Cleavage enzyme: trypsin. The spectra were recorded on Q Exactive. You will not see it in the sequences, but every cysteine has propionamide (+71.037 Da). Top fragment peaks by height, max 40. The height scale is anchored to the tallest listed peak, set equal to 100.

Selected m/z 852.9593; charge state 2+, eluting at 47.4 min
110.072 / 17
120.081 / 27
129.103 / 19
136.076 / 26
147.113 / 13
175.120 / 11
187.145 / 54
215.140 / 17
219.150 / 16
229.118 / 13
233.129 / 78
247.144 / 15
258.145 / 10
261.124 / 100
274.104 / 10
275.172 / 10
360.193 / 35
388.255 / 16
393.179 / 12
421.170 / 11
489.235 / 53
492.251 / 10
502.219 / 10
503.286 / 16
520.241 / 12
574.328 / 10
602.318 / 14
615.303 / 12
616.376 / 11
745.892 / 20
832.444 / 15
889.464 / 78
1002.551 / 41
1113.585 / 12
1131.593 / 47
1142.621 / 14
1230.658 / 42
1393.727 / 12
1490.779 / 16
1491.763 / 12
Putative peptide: TLPYVEIGSELDLQK 99%
PTMs: none | Molecular formula: C77H125N17O26 | Calculated monoisotopic mass: 1703.8982 Da | Precursor mass error: +3.4 ppm | Bond coverage: 11 of 14 | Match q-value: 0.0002
Assigned peaks: 147.113 is y1; 275.172 is y2; 388.255 is y3; 503.286 is y4; 832.444 is y7; 889.464 is y8; 1002.551 is y9; 1131.593 is y10; 1230.658 is y11; 1393.727 is y12; 1490.779 is y13; 745.892 is y13 2+; 215.140 is b2; 574.328 is b5; 129.103 is y1-H2O; 258.145 is y2-NH3; 1113.585 is y10-H2O; 187.145 is a2; 229.118 is VE internal; 233.129 is PY-CO internal; 261.124 is PY internal; 274.104 is GSE internal; 360.193 is PYV internal; 489.235 is PYVE internal; 602.318 is PYVEI internal; 136.076 is Imm-Y